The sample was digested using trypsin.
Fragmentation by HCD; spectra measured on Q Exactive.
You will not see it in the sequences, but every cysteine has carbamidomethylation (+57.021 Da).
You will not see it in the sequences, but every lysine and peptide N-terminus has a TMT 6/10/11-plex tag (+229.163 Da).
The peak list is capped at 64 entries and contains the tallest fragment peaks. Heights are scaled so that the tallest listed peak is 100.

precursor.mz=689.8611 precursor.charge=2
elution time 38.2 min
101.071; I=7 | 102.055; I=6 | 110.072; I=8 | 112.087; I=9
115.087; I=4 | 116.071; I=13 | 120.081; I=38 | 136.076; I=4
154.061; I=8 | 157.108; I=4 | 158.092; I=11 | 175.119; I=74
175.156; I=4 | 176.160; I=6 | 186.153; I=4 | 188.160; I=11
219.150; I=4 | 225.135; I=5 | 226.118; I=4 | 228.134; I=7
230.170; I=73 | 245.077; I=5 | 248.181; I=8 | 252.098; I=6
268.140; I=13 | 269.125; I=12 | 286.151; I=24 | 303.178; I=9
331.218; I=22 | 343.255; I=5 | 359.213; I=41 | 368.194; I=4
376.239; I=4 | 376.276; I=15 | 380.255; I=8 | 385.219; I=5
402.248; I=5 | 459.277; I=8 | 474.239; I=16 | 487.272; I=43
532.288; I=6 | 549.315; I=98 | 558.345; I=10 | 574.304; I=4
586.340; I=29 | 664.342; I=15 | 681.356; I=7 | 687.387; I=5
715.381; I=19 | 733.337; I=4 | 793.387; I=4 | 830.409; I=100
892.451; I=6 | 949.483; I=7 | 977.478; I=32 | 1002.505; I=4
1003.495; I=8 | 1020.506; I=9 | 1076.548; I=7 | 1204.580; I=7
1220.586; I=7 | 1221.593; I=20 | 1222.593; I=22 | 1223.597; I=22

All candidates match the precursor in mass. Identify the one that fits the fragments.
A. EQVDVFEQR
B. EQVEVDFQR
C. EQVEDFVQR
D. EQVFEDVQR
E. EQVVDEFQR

C (EQVEDFVQR).

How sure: 99%
Assignments: 175.119: y1; 303.178: y2; 402.248: y3; 549.315: y4; 664.342: y5; 793.387: y6; 892.451: y7; 1020.506: y8; 359.213: b1; 487.272: b2; 586.340: b3; 715.381: b4; 830.409: b5; 977.478: b6; 1076.548: b7; 157.108: y1-H2O; 158.092: y1-NH3; 286.151: y2-NH3; 385.219: y3-NH3; 532.288: y4-NH3; 1002.505: y8-H2O; 331.218: a1; 459.277: a2; 558.345: a3; 687.387: a4; 949.483: a6; 228.134: internal-QV; 245.077: internal-ED; 101.071: imm(Q); 102.055: imm(E); 112.087: imm(R-NH3); 120.081: imm(F); 230.170: intact tag